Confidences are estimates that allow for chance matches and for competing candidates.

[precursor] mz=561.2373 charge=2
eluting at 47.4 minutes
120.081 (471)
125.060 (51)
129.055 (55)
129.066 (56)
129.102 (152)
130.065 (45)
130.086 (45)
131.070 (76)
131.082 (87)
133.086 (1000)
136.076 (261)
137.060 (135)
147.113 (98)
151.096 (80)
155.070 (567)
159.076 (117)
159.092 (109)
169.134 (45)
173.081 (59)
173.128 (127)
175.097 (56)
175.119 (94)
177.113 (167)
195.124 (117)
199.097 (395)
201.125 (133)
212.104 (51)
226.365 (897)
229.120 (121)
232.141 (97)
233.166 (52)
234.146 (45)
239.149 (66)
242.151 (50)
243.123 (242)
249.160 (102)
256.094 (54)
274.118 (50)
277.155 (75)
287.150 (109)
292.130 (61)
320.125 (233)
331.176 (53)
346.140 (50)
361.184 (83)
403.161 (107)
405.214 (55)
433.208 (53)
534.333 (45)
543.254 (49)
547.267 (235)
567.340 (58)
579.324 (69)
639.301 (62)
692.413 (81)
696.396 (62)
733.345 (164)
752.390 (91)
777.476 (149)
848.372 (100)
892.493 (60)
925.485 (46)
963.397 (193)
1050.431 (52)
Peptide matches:
1. ASDDWWEGR (99%)
Elemental formula: C49H64N14O17; Monoisotopic mass: 1120.4574 Da; Explained intensity: 16%; From protein: SLIT-ROBO Rho GTPase-activating protein 2 (SRGAP2, O75044); Residues: 761-769; Measured neutral mass: 1120.460 Da; Residues the ladder does not order: none
Peak assignments:
131.08 → a2+
159.08 → b2+
159.09 → immonium W
175.12 → y1+
232.14 → y2+
256.09 → b3-H2O+
361.18 → y3+
547.27 → y4+
733.35 → y5+
848.37 → y6+
963.40 → y7+
1050.43 → y8+

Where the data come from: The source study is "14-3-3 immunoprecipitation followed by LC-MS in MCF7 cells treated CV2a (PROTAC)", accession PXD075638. Sample origin: Homo sapiens. Pan-14-3-3 antibody immunoprecipitation from 1 mg lysate on protein A/G magnetic beads, on-bead trypsin digestion, C18 desalting; nanoLC C18 50 cm, 68 min gradient, Orbitrap Exploris 480, DDA HCD positive mode. Sample conditions: strain: MCF7; material: cells; extract: pan-14-3-3 immunoprecipitation. The sample was digested using trypsin. Acquisition details: instrument Orbitrap Exploris 480, fragmentation HCD.